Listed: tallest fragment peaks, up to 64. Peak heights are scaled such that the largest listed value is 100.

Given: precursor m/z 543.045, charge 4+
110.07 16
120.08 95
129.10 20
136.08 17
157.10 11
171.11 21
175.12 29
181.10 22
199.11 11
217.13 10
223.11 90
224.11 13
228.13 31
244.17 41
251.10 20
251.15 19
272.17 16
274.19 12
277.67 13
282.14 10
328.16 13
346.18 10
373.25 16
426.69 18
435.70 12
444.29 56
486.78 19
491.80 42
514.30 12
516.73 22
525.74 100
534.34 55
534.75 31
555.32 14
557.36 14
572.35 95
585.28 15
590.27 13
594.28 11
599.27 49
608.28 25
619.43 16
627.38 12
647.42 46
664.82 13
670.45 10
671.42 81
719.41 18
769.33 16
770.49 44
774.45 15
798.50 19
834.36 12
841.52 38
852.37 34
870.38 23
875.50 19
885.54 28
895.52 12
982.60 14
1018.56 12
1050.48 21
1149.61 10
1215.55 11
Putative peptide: [Formyl]-HHHTEVTPTFIAVVQAVVR
Chance of being right: 30%
Next best: HHHT[Formyl]EVTPTFIAVVQAVVR, probability 10%
Too few site-determining ions to place the modification firmly.
Observed mass: 2168.151 Da
Fragment ions, taking the likeliest candidate:
ion	m/z
imm. H	110.07
imm. F	120.08
internal-AV	171.11
y1	175.12
internal-TP-H2O	181.10
internal-TP	199.11
internal-VQ	228.13
y2	274.19
internal-PTF-H2O	328.16
internal-PTF	346.18
y3	373.25
b7-H2O^2	426.69
b7^2	435.70
y4	444.29
b9-H2O^2	525.74
b9^2	534.75
y5-NH3	555.32
y5	572.35
b10-H2O^2	599.27
b10^2	608.28
b11^2	664.82
y6	671.42
b6	769.33
y7	770.49
y8	841.52
b7-H2O	852.37
b7	870.38
b9-H2O	1050.48
b10	1215.55

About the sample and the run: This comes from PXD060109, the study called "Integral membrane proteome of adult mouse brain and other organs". The sample was sourced from Mus musculus. Recorded for this sample: genotype: wild type; material: kidney; extract: integral membrane fraction (carbonate-extracted); time: adult. The proteins were cleaved with trypsin.